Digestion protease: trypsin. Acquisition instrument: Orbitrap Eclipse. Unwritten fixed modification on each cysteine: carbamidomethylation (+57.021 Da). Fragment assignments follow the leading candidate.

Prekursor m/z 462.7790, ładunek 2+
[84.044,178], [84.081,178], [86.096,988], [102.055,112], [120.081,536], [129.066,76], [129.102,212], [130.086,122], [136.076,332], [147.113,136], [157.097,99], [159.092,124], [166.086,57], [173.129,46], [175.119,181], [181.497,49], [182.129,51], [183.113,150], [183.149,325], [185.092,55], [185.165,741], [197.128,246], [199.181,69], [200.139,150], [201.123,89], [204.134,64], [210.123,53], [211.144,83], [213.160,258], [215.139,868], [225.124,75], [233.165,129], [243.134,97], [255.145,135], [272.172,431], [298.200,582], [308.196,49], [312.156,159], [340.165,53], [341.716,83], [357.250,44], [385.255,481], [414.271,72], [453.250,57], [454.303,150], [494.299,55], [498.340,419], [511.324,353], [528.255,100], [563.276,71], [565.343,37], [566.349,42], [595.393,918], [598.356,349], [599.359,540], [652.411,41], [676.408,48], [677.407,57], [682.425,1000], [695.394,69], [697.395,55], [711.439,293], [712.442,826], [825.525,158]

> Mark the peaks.
175.119 = y1, 272.172 = y2, 385.255 = y3, 498.340 = y4, 595.393 = y5, 298.200 = y5++, 682.425 = y6, 341.716 = y6++, 243.134 = b2, 255.145 = y2-NH3, 225.124 = b2-H2O, 312.156 = b3-H2O, 102.055 = a1, 215.139 = a2, 157.097 = int. SP-CO, 173.129 = int. IS-CO, 183.113 = int. IS-H2O, 183.149 = int. PI-CO, 185.092 = int. SP, 201.123 = int. IS, 211.144 = int. PI, 84.044 = imm E-H2O, 86.096 = imm L/I

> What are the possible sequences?
EISPILPR
Probability: 0.99

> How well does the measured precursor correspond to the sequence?
Using the theoretical m/z of 462.7793, one obtains an error of -0.6 ppm.